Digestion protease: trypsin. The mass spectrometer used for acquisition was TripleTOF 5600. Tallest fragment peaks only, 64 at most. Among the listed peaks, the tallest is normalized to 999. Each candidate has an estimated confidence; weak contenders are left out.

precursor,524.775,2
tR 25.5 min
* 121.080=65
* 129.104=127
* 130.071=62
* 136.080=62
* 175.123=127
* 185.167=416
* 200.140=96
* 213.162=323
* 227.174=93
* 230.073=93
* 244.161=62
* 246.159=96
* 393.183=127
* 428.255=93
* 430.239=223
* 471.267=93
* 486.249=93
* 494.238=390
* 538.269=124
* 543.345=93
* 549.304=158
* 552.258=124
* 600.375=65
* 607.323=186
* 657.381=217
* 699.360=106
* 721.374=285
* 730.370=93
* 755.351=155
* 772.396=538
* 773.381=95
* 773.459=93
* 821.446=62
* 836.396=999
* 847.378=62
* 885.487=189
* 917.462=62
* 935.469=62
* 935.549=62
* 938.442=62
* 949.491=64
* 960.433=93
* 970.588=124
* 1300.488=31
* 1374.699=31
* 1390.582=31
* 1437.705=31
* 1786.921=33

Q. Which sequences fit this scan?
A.
#1 VLDNLTM[Oxidation]AR 0.99

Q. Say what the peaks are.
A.
175.123	y1
246.159	y2
494.238	y4
607.323	y5
721.374	y6
836.396	y7
949.491	y8
213.162	b2
885.487	y8-64
185.167	a2

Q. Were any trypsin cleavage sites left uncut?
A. Zero.

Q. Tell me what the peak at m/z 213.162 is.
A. m/z 213.162, ion b2, the first 2 residues (VL), charge 1+.

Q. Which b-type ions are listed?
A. b2.